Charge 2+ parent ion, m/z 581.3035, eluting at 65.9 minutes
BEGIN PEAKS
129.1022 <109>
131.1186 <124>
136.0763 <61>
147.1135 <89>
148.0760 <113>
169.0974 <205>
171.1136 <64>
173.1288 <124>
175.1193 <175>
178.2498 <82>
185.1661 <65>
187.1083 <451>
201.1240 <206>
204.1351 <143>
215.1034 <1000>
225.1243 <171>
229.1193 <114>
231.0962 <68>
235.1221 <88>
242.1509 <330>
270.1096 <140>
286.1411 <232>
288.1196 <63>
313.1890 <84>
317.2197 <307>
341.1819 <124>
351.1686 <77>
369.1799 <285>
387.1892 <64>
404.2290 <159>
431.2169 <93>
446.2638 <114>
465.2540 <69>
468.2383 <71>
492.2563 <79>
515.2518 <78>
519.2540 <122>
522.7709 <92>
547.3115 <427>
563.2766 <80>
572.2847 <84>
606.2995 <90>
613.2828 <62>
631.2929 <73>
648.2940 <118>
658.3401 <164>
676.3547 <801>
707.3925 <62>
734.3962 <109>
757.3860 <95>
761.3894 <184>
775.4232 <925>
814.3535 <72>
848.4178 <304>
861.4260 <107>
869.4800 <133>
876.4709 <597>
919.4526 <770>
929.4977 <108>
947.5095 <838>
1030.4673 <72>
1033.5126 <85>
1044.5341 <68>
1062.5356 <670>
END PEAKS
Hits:
  VDATVETELGK - 0.99
Elemental formula: C49H84N12O20; Mass error: -0.0 ppm; Explained intensity: 64%; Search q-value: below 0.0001; From protein: Probable protein disulfide-isomerase A4 (C14B9.2, P34329); Position in protein: 89-99; Protein's organism: Caenorhabditis elegans; Measured neutral mass: 1160.592 Da; Stretches of unproven order: none
Assignments: 215.10 [b2], 775.42 [y7], 947.51 [y9], 676.35 [y6], 1062.54 [y10], 876.47 [y8], 187.11 [a2], 547.31 [y5], 317.22 [y3], 369.18 [b4-18], 286.14 [b3], 201.12 [internal TV], 658.34 [y6-18], 204.14 [y2], 270.11 [internal DAT-18], 173.13 [internal TV-28], 446.26 [y4], 229.12 [internal VE], 129.10 [y1-18], 929.50 [y9-18], 431.22 [internal TVET], 522.77 [y10-18(2+)], 147.11 [y1], 465.25 [y9-18(2+)], 1044.53 [y10-18], 387.19 [b4], 171.11 [internal LG], 288.12 [internal DAT]

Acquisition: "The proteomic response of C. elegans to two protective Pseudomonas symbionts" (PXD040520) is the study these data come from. The sample is from Caenorhabditis elegans. The sample: material: whole body; genotype: wild type; treatment: Escherichia coli OP50 (control); time: 12 h post L4 (young adult); medium: peptone-free medium plates. The proteins had been digested by trypsin. Instrument used: Orbitrap Fusion Lumos. Fragmentation used: HCD.